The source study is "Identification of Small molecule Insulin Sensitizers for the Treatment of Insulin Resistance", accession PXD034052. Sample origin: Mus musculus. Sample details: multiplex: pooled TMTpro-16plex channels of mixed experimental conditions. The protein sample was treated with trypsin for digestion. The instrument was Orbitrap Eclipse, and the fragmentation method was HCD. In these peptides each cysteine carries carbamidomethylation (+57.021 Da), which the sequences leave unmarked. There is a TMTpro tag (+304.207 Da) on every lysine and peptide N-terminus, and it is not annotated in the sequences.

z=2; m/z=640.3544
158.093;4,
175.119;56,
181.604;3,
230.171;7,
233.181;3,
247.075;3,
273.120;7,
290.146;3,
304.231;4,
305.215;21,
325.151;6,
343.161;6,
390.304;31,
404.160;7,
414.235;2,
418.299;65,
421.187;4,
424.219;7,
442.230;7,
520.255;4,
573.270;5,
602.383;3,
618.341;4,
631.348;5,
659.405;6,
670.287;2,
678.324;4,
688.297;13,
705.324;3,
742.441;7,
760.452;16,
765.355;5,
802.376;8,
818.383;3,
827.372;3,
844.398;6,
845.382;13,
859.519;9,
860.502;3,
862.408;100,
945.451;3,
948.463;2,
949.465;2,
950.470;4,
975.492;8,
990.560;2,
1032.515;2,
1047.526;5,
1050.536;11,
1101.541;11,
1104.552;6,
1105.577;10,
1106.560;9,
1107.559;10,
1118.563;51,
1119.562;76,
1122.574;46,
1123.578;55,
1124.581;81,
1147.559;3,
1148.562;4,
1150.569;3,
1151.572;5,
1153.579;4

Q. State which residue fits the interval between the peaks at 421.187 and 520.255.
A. The spacing comes out at 99.068. That corresponds to valine (V), residue mass 99.068.

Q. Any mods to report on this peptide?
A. None to report.

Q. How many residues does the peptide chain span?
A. Residues: 9.

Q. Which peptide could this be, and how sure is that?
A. LPSGTVMDR, 0.99

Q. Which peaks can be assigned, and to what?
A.
m/z 862.408: y8
m/z 418.299: b1
m/z 175.119: y1
m/z 390.304: a1
m/z 305.215: cleaved tag
m/z 760.452: b5
m/z 845.382: y8-NH3
m/z 859.519: b6
m/z 404.160: y3-NH3
m/z 273.120: y2-NH3
m/z 742.441: b5-H2O
m/z 442.230: internal PSGTV
m/z 343.161: internal PSGT
m/z 844.398: y8-H2O
m/z 659.405: b4
m/z 765.355: y7
m/z 631.348: p-H2O^2
m/z 573.270: internal PSGTVM
m/z 158.093: y1-NH3
m/z 678.324: y6
m/z 421.187: y3
m/z 520.255: y4
m/z 602.383: b3
m/z 247.075: internal MD
m/z 290.146: y2
m/z 990.560: b7

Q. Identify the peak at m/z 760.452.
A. For m/z 760.452, the assignment is b5: the first 5 residues (LPSGT), charge 1+.

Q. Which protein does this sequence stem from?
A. Ubiquitin conjugation factor E4 B (Ube4b, Q9ES00), residues 1118 to 1126 (shared; other genes: 1).

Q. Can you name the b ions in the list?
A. b1, b3, b4, b5, b6 and b7.